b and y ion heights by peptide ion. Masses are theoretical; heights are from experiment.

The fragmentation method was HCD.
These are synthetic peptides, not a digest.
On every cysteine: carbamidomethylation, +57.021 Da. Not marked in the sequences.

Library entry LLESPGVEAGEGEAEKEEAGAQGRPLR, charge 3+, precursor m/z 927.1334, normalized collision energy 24
    1277.112=276 <y25^2>
    1268.600=34 <b13>
    1212.591=276 <y24^2>
    1169.075=999 <y23^2>
    1120.549=138 <y22^2>
    1092.038=34 <y21^2>
    1042.504=344 <y20^2>
    977.982=207 <y19^2>
    942.464=172 <y18^2>
    849.432=69 <y16^2>
    696.393=69 <b7>
    443.250=172 <b4>
    356.218=138 <b3>
    227.175=379 <b2>

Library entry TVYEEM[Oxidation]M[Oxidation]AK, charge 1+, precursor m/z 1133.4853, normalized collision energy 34
    933.369=384 <y7>
    770.306=369 <y6>
    769.307=323 <b6>
    641.263=553 <y5>
    622.272=860 <b5>
    512.221=784 <y4>
    493.229=599 <b4>
    365.185=999 <y3>
    364.187=446 <b3>
    218.150=169 <y2>
    201.123=353 <b2>
    147.113=154 <y1>

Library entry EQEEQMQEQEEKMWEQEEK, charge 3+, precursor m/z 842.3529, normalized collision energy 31
    1236.557=268 <y9>
    1134.475=560 <y17^2>
    1125.452=73 <b17^2>
    1107.514=292 <y8>
    1069.954=536 <y16^2>
    1005.433=366 <y15^2>
    979.419=487 <y7>
    941.403=999 <y14^2>
    932.380=73 <b14^2>
    875.883=658 <y13^2>
    848.378=634 <y6>
    811.854=487 <y12^2>
    775.293=73 <b6>
    747.332=244 <y11^2>
    662.299=512 <y5>
    554.261=49 <y8^2>
    533.257=390 <y4>
    405.198=97 <y3>
    387.151=439 <b3>
    276.155=390 <y2>
    258.108=853 <b2>
    147.113=219 <y1>

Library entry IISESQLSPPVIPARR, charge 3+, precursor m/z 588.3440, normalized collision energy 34
    992.600=30 <y9>
    905.568=70 <y8>
    825.470=130 <y15^2>
    808.515=30 <y7>
    768.928=999 <y14^2>
    725.412=90 <y13^2>
    660.891=250 <y12^2>
    617.375=60 <y11^2>
    612.394=10 <y5>
    553.346=90 <y10^2>
    499.310=60 <y4>
    496.804=150 <y9^2>
    453.288=190 <y8^2>
    404.761=30 <y7^2>
    314.207=20 <b3>
    250.159=10 <y4^2>
    227.175=100 <b2>
    175.119=70 <y1>

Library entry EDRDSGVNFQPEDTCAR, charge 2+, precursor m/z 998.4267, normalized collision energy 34
    1595.675=80 <y14>
    1489.619=480 <b13>
    1480.649=150 <y13>
    1374.592=110 <b12>
    1237.527=150 <y10>
    1148.497=210 <b10>
    1123.484=90 <y9>
    1020.438=110 <b9>
    976.415=190 <y8>
    933.905=270 <y16^2>
    876.392=629 <y15^2>
    873.370=80 <b8>
    848.357=599 <y7>
    759.327=90 <b7>
    622.261=180 <y5>
    516.205=280 <b4>
    507.234=999 <y4>
    406.187=70 <y3>
    401.178=120 <b3>
    175.119=380 <y1>

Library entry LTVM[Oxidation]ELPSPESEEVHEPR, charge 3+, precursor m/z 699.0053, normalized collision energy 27
    1392.639=50 <y12>
    1208.554=50 <y10>
    991.462=10 <y17^2>
    982.459=50 <y8>
    940.938=110 <y16^2>
    912.422=10 <b16^2>
    895.427=10 <y7>
    891.404=270 <y15^2>
    817.886=150 <y14^2>
    800.422=40 <b7>
    766.384=10 <y6>
    753.365=200 <y13^2>
    703.370=70 <b6>
    696.823=999 <y12^2>
    648.297=70 <y11^2>
    637.342=40 <y5>
    604.781=290 <y10^2>
    590.285=80 <b5>
    538.273=70 <y4>
    491.733=10 <y8^2>
    461.243=60 <b4>
    319.174=20 <y5^2>
    272.172=160 <y2>
    215.139=80 <b2>

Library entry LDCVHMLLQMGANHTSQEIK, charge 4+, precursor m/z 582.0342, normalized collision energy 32
    1215.579=161 <y11>
    1110.543=64 <b9>
    1084.538=204 <y10>
    1033.466=54 <b18^2>
    1027.517=43 <y9>
    982.485=183 <b8>
    968.945=86 <b17^2>
    919.456=290 <y16^2>
    869.401=601 <b7>
    850.927=236 <y15^2>
    842.437=226 <y7>
    785.406=236 <y14^2>
    756.317=548 <b6>
    738.015=999 <y19^3>
    728.864=279 <y13^2>
    727.008=75 <b19^3>
    705.378=376 <y6>
    699.673=365 <y18^3>
    672.322=172 <y12^2>
    646.299=64 <b17^3>
    625.276=236 <b5>
    613.306=387 <y16^3>
    608.293=752 <y11^2>
    604.330=236 <y5>
    555.775=43 <b9^2>
    542.773=580 <y10^2>
    514.262=86 <y9^2>
    491.746=54 <b8^2>
    478.743=118 <y8^2>
    435.204=107 <b7^2>
    421.722=226 <y7^2>
    389.239=43 <y3>
    389.149=43 <b3>
    378.662=140 <b6^2>
    313.142=75 <b5^2>
    260.197=537 <y2>
    229.118=279 <b2>
    147.113=623 <y1>

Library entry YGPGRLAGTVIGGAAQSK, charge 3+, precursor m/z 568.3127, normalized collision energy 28
    1085.610=10 <b11>
    988.542=30 <y11>
    972.526=380 <b10>
    873.458=180 <b9>
    830.473=30 <y9>
    772.410=30 <b8>
    770.434=120 <y17^2>
    741.923=110 <y16^2>
    731.405=370 <y8>
    715.389=30 <b7>
    693.397=20 <y15^2>
    618.321=999 <y7>
    561.299=200 <y6>
    543.309=20 <b11^2>
    531.267=10 <b5>
    504.278=50 <y5>
    486.767=80 <b10^2>
    437.233=90 <b9^2>
    433.241=50 <y4>
    366.206=90 <y8^2>
    362.203=40 <y3>
    234.145=30 <y2>
    221.092=30 <b2>
    147.113=100 <y1>

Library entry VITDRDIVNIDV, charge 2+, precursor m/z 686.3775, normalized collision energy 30
    1254.669=120 <b11>
    1159.595=190 <y10>
    1139.642=230 <b10>
    1058.548=20 <y9>
    1026.558=999 <b9>
    943.521=10 <y8>
    912.515=669 <b8>
    813.446=320 <b7>
    700.362=190 <b6>
    627.838=20 <b11^2>
    585.336=30 <b5>
    570.325=80 <b10^2>
    513.783=150 <b9^2>
    460.240=50 <y4>
    456.761=60 <b8^2>
    407.227=50 <b7^2>
    350.685=20 <b6^2>
    346.197=80 <y3>
    314.207=20 <b3>
    233.113=480 <y2>
    213.160=290 <b2>
    118.086=110 <y1>

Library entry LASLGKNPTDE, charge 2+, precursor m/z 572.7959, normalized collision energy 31
    1031.500=150 <y10>
    997.531=40 <b10>
    960.463=619 <y9>
    882.504=70 <b9>
    873.431=200 <y8>
    760.347=979 <y7>
    703.326=100 <y6>
    684.404=140 <b7>
    575.231=200 <y5>
    570.361=40 <b6>
    499.269=30 <b10^2>
    480.735=50 <y9^2>
    461.188=460 <y4>
    442.266=30 <b5>
    441.756=10 <b9^2>
    437.219=80 <y8^2>
    391.232=10 <b8^2>
    385.245=40 <b4>
    364.135=50 <y3>
    272.160=490 <b3>
    263.087=410 <y2>
    185.128=999 <b2>
    148.060=210 <y1>

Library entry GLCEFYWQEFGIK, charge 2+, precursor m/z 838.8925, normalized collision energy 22
    1530.672=70 <b12>
    1506.672=50 <y11>
    1417.588=30 <b11>
    1360.567=100 <b10>
    1346.642=320 <y10>
    1217.599=559 <y9>
    1213.498=70 <b9>
    1084.456=90 <b8>
    1070.531=909 <y8>
    956.397=220 <b7>
    907.467=969 <y7>
    810.382=30 <y12^2>
    770.318=430 <b6>
    753.840=999 <y11^2>
    721.388=480 <y6>
    609.303=20 <y9^2>
    607.254=430 <b5>
    593.329=290 <y5>
    464.287=220 <y4>
    460.186=300 <b4>
    331.143=390 <b3>
    317.218=350 <y3>
    260.197=60 <y2>
    171.113=50 <b2>
    147.113=260 <y1>